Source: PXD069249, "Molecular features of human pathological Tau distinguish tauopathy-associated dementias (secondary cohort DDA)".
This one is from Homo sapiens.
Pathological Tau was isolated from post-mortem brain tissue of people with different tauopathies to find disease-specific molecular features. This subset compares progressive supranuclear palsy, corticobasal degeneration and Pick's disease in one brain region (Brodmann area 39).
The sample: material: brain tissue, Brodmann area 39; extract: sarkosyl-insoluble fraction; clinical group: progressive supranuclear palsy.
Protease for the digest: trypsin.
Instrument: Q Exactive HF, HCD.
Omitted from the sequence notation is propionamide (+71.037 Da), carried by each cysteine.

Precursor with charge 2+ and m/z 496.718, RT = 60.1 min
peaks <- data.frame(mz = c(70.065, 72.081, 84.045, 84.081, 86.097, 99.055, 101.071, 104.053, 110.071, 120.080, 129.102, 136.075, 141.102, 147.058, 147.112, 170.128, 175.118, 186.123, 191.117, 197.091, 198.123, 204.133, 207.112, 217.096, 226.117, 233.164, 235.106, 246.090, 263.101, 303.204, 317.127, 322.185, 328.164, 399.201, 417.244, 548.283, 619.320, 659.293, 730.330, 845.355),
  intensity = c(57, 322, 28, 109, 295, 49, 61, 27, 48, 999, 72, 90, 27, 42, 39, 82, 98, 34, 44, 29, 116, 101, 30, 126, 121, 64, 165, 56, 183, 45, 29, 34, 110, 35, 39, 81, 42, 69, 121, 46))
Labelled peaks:
ion	m/z
y_1	175.118
y_2	322.185
y_4	659.293
y_5	730.330
y_6	845.355
b_2	263.101
a_2	235.106
imm(F)	120.080
imm(Y)	136.075
Assignment: FDAYCFR
Confidence in the match: 99%
Mods: only the fixed ones | Elemental formula: C46H61N11O12S | Calculated mass: 991.4222 Da | Share of listed intensity explained: 43% | Bonds covered: 5 of 6 | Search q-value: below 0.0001 | Species: Homo sapiens | Neutral mass: 991.421 Da